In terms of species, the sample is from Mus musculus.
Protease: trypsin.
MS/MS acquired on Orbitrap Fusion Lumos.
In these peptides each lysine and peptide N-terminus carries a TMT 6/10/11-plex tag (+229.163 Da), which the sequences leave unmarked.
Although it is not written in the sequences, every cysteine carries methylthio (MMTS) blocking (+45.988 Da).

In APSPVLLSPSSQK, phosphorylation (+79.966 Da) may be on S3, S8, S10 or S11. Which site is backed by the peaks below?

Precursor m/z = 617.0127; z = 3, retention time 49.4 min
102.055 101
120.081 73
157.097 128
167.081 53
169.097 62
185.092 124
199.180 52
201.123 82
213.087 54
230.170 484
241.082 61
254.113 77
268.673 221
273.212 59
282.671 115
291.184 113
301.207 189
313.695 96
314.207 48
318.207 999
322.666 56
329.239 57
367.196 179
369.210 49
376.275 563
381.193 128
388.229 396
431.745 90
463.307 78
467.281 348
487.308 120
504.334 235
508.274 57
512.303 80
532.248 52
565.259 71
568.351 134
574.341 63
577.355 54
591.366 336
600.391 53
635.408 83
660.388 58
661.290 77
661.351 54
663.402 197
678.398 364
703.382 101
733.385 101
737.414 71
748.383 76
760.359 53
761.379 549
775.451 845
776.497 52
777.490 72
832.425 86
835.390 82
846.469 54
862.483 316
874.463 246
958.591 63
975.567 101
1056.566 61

There is a fit between b5 at 761.379, y6 at 862.483 and b6 at 874.463 and S3, and none between b5 at 761.379, y6 at 862.483 and b6 at 874.463 and S8. y5 2+ at 388.229, b5 at 761.379 and y5 at 775.451 can be matched with the modification on S3, but not with it on S10. y5 2+ at 388.229, b5 at 761.379 and y5 at 775.451 will fit S3 but will not fit S11. Modified at S3: APS(+79.97)PVLLSPSSQK.

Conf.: 99%
Peaks accounted for: 775.45 y5 | 376.28 y1 | 761.38 b5 | 230.17 cleaved tag | 388.23 y5 2+ | 678.40 y4 | 467.28 b3-H3PO4 | 591.37 y3 | 862.48 y6 | 874.46 b6 | 504.33 y2 | 663.40 b5-H3PO4 | 301.21 b1 | 157.10 int SP-CO | 185.09 int SP | 487.31 y2-NH3 | 975.57 y7 | 733.39 a5 | 431.75 y6 2+ | 201.12 int LS | 565.26 b3 | 574.34 y3-NH3 | 1056.57 b8-H2O | 273.21 a1 | 660.39 y4-H2O | 846.47 a6 | 167.08 int SP-H2O | 314.21 int LLS